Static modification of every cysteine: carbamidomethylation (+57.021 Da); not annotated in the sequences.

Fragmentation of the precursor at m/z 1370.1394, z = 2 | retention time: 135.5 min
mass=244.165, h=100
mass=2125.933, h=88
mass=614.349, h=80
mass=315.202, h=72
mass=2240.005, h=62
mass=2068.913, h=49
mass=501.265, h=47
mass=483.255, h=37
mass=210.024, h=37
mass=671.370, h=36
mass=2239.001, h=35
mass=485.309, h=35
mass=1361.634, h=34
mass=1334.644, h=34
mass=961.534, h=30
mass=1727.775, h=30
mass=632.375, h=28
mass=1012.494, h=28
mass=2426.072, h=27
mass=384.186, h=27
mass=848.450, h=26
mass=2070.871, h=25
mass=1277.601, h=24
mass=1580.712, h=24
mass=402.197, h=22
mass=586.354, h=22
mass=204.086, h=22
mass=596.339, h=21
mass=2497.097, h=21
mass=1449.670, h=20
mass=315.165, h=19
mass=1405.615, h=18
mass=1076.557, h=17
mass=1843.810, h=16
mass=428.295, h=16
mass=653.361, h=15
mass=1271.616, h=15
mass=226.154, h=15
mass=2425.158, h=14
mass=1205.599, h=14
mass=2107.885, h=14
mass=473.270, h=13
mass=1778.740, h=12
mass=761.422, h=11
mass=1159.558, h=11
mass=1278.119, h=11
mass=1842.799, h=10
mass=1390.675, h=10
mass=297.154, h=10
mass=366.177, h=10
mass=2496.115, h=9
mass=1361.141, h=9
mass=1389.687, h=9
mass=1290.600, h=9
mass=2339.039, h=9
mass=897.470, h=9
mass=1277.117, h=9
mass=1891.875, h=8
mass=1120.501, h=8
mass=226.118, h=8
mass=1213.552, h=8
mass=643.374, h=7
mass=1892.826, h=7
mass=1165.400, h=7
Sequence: ADKSVLGPEDFMDEEDLSEFGIAPK
Match confidence: very strong
Alternative assignments: none close
Elemental formula: C120H183N27O44S; Monoisotopic mass: 2738.2633 Da; Precursor error: +0.3 ppm; Cleavages seen: 20 of 24; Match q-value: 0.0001; Source protein: G patch domain-containing protein 1 (GPATCH1, Q9BRR8); Protein's organism: Homo sapiens; Measured neutral mass: 2738.264 Da
Annotation: y2-H2O 226.15 | y2 244.17 | b3-H2O 297.15 | b3 315.17 | y3 315.20 | b4-H2O 384.19 | b4 402.20 | a5 473.27 | b5-H2O 483.26 | y5 485.31 | b5 501.27 | a6 586.35 | b6-H2O 596.34 | b6 614.35 | y6 632.38 | a7 643.37 | b7-H2O 653.36 | b7 671.37 | y7 761.42 | y8 848.45 | b9 897.47 | y9 961.53 | b10 1012.49 | y10 1076.56 | b11 1159.56 | y11 1205.60 | y23(2+) 1277.12 | b12 1290.60 | y12 1334.64 | p-H2O(2+) 1361.14 | p-NH3(2+) 1361.63 | b13 1405.62 | y13 1449.67 | y14 1580.71 | y15 1727.78 | b16 1778.74 | y16 1842.80 | y16 isotope 1843.81 | y18 2068.91 | b19 2107.89 | y19 2125.93 | y20 2239.00 | y20 isotope 2240.01 | b23 2496.12 | b23 isotope 2497.10

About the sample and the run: The study's record names Homo sapiens and Mus musculus. Protein digestion was performed with trypsin. Instrument used: Q Exactive.